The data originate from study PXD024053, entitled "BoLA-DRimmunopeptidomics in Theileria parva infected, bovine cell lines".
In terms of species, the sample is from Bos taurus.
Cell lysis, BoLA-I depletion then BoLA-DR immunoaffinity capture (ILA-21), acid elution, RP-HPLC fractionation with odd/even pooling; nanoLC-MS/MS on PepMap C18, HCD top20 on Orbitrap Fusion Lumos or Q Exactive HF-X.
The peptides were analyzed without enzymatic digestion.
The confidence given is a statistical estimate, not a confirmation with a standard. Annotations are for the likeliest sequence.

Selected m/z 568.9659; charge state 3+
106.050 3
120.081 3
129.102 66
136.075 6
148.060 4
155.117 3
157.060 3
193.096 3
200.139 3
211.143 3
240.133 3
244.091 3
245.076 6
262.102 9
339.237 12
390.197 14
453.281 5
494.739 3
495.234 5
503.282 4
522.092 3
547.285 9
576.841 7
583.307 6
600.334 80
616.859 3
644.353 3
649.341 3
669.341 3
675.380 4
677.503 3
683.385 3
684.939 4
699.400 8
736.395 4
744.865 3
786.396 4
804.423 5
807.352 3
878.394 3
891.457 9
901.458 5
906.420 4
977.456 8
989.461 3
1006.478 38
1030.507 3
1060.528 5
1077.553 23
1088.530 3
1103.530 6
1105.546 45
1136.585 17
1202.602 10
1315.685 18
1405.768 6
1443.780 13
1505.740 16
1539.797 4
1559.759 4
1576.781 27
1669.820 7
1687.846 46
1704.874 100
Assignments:
148.06  y(1)
262.10  y(2)
390.20  y(3)
503.28  y(4)
600.33  y(5)
699.40  y(6)
901.46  y(8)
1030.51  y(9)
1505.74  y(13)
1576.78  y(14)
200.14  b(2)
547.29  b(5)
675.38  b(6)
804.42  b(7)
891.46  b(8)
1006.48  b(9)
1105.55  b(10)
1202.60  b(11)
1315.69  b(12)
1443.78  b(13)
244.09  y(2)-H2O
245.08  y(2)-NH3
583.31  y(5)-NH3
744.87  y(13)-NH3^2
1559.76  y(14)-NH3
989.46  b(9)-NH3
494.74  b(9)-H2O^2
495.23  b(9)-NH3^2
1088.53  b(10)-NH3
649.34  b(12)-H2O^2
1077.55  a(10)
1704.87  precursor
211.14  int. PL
339.24  int. PLK
453.28  int. PLKN
120.08  Imm-F
Matches: {"KAAFEKESDVPLKNE": "high"}
Monoisotopic mass: 1703.8730 Da
Error: +1.7 ppm
Backbone bonds with an ion: 12 of 14
Source protein: Myeloid-derived growth factor (MYDGF, P62248)
Location: 126-140
Protein's organism: Bos taurus
Precursor neutral mass: 1703.876 Da
Order not fixed by the main ion series: A3-E5